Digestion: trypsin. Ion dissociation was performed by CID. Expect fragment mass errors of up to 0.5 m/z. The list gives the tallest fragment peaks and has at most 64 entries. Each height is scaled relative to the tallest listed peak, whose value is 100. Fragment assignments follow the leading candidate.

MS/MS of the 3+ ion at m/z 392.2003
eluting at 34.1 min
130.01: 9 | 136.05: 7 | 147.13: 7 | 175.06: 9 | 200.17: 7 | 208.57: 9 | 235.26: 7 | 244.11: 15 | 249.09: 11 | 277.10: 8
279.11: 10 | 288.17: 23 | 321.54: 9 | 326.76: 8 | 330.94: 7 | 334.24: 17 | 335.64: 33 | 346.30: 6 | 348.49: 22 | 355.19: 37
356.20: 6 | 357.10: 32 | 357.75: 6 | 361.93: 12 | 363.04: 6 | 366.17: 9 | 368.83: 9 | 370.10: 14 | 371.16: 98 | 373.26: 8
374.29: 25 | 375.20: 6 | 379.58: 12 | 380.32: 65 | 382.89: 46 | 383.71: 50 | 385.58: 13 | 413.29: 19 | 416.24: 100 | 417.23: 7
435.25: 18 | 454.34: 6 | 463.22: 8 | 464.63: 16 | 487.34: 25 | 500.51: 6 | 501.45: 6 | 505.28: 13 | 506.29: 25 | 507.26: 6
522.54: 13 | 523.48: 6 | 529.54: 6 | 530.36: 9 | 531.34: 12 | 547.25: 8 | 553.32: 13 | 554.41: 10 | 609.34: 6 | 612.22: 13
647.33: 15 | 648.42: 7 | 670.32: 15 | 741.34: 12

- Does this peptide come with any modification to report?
  No, none.

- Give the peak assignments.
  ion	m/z
y1+ +R	175.06
y2+ +I	288.17
y3+ +Q	416.24
y4+ +A	487.34
y4++	244.11
b6++	380.32
b3-NH3+	370.10
b5-H2O++	335.64
b6-H2O++	371.16
y3+ 13C	417.23

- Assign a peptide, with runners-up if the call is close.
  EKEDWAQIR (confidence 95%)